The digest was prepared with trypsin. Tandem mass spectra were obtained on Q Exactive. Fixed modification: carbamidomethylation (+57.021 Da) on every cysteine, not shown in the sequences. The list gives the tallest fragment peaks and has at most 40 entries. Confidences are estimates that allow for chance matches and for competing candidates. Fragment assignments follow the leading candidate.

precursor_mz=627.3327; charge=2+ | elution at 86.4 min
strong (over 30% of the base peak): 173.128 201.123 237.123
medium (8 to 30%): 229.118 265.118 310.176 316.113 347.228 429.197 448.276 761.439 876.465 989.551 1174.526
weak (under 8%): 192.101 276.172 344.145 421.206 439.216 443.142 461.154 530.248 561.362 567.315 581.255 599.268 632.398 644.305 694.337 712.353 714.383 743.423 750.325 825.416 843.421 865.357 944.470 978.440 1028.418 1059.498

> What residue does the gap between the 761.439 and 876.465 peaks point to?
The separation is 115.026, consistent with aspartate (D) at residue mass 115.027.

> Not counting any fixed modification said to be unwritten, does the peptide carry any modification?
Nope.

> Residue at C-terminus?
The residue is lysine (K).

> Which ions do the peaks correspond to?
y3 (347.23), y4 (448.28), y5 (561.36), y6 (632.40), y7 (761.44), y8 (876.47), y9 (989.55), b2 (265.12), y7-H2O (743.42), a2 (237.12), int(SI-CO) (173.13), int(SI) (201.12), int(LD) (229.12), int(DEA) (316.11), int(LDEA) (429.20)

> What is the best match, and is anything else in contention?
TYLDEAITSIK
Chance of being right: 0.99

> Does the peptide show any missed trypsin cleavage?
The peptide contains none.

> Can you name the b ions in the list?
b2.

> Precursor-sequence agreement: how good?
The calculated value is m/z 627.3348, and the resulting error is -3.4 ppm.

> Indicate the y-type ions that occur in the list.
y3, y4, y5, y6, y7, y8 and y9.